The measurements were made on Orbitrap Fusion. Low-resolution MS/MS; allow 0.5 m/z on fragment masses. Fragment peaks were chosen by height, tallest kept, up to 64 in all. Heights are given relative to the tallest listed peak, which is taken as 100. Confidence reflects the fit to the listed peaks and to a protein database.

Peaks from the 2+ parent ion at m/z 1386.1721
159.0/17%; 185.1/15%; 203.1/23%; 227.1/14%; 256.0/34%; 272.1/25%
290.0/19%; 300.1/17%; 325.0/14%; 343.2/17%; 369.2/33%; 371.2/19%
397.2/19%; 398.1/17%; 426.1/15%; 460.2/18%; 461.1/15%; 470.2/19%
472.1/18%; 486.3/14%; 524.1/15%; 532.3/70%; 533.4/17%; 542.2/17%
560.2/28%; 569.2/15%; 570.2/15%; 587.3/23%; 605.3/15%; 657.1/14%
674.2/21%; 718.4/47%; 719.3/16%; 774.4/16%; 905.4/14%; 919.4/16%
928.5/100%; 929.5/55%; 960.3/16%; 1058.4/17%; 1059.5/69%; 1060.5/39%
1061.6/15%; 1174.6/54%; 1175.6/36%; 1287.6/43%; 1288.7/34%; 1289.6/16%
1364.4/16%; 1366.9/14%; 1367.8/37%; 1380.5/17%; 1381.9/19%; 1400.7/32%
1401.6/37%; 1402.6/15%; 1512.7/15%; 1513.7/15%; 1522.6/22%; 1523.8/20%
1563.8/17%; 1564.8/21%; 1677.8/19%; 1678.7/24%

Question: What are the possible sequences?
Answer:
* SDSVTDSGPTFNYLLDMPLWYLTK[+8.0142] (0.99)

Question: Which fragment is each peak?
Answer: 159.0 W immonium, 185.1 b_2-H2O, 203.1 b_2, 256.0 y_2, 272.1 b_3-H2O, 290.0 b_3, 369.2 y_3, 371.2 b_4-H2O, 472.1 b_5-H2O, 532.3 y_4, 533.4 y_4 M+1, 587.3 b_6-H2O, 605.3 b_6, 674.2 b_7-H2O, 718.4 y_5, 719.3 y_5 M+1, 919.4 a_10, 928.5 y_7, 929.5 y_7 M+1, 1059.5 y_8, 1060.5 y_8 M+1, 1174.6 y_9, 1175.6 y_9 M+1, 1287.6 y_10, 1288.7 y_10 M+1, 1400.7 y_11, 1563.8 y_12, 1564.8 y_12 M+1, 1677.8 y_13, 1678.7 y_13 M+1

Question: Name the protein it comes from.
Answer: DNA topoisomerase 2-alpha (TOP2A, P11388), residues 1115 to 1138.

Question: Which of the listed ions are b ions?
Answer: b2, b3 and b6.